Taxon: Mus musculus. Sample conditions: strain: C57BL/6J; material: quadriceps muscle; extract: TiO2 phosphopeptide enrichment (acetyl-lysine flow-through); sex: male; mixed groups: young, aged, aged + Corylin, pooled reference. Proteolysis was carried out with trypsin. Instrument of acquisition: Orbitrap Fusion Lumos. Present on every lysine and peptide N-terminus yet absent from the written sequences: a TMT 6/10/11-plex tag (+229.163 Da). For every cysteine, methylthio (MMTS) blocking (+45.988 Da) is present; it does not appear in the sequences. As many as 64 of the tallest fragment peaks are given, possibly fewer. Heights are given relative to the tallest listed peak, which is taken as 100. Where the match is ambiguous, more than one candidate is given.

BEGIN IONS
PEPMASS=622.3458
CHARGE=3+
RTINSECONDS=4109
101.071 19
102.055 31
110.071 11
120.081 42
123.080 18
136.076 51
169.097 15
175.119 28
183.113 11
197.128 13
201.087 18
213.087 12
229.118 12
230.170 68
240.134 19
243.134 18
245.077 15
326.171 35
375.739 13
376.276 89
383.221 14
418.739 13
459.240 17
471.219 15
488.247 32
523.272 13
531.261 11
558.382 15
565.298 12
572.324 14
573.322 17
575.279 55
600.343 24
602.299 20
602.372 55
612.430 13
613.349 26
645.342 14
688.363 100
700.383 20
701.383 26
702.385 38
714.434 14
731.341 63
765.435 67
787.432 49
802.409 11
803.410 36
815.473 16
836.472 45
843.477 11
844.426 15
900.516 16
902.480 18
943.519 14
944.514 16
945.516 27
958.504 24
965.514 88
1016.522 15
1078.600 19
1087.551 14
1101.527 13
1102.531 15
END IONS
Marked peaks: 175.119 [y1] | 488.247 [y4] | 575.279 [y5] | 688.363 [y6] | 787.432 [y7] | 900.516 [y8] | 602.372 [b4] | 765.435 [b5] | 836.472 [b6] | 965.514 [b7] | 1078.600 [b8] | 471.219 [y4-17] | 102.055 [E immonium] | 136.076 [Y immonium] | 230.170 [whole tag]
Proposed peptides:
* TISAYAELVISPSER [99%]
Modifications: only the fixed ones; Error: +0.6 ppm; Explained intensity: 42%; Bond coverage: 9 of 14; Taxon: Mus musculus; Residues the ladder does not order: T1-A4, P12-E14